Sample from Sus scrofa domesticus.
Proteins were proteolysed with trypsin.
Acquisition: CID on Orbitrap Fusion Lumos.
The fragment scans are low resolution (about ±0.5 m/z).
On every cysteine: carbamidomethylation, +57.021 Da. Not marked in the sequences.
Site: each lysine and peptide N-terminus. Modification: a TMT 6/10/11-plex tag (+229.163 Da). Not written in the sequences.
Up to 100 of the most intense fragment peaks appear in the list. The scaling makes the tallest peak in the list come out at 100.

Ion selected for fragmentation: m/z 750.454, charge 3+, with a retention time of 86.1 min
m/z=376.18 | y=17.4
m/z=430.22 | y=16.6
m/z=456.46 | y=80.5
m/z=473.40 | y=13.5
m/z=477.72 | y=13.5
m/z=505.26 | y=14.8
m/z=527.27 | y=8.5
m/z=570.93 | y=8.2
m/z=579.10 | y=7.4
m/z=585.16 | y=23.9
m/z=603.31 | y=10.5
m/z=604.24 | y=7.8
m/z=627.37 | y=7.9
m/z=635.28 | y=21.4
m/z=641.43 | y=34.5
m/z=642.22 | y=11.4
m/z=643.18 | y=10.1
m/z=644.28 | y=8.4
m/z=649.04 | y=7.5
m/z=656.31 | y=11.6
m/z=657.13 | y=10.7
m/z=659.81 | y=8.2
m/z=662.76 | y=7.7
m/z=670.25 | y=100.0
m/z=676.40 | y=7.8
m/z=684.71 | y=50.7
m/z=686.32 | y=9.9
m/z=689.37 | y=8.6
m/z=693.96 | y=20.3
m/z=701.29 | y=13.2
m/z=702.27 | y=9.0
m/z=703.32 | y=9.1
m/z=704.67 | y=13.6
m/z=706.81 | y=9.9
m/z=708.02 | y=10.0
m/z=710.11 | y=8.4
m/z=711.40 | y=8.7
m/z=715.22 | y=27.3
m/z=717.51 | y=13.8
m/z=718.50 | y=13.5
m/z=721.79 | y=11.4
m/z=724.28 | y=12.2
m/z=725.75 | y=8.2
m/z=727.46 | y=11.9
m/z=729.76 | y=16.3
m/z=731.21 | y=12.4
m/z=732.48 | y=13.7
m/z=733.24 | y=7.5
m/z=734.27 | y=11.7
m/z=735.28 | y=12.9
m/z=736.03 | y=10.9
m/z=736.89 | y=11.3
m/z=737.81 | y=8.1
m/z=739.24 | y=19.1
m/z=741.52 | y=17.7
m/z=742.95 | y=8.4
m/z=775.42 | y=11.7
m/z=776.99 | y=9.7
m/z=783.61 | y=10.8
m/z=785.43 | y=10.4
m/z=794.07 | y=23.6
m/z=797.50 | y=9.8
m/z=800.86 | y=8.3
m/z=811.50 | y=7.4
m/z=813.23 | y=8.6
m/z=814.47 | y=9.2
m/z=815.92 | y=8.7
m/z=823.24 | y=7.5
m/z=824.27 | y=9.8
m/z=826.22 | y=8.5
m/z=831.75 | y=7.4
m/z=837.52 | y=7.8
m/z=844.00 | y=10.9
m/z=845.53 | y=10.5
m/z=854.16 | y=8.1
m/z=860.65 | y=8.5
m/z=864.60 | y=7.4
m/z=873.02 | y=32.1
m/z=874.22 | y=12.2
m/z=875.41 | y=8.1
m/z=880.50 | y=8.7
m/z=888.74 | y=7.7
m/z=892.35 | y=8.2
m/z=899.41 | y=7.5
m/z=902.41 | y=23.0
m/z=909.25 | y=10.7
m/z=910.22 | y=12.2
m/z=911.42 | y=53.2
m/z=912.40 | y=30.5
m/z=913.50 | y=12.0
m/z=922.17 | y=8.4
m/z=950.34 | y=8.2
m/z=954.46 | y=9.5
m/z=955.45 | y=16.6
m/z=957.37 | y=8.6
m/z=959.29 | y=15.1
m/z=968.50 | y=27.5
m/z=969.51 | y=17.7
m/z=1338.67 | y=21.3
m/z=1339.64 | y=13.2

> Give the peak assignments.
{"376.18": "y1", "505.26": "y2", "717.51": "y4", "814.47": "y5", "911.42": "y6", "456.46": "y6²⁺", "968.50": "y7", "776.99": "y13²⁺", "430.22": "b2", "954.46": "b8", "641.43": "b11²⁺", "1338.67": "b12", "670.25": "b12²⁺", "873.02": "b16²⁺", "527.27": "b3 or b9²⁺", "912.40": "y6 13C", "969.51": "y7 13C", "1339.64": "b12 13C"}

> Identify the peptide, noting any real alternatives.
TVPGLSGIVDLGPPLVEK (prob. 0.99)

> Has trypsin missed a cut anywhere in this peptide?
Count: 0.

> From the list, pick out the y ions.
y1, y2, y4, y5, y6, y7 and y13.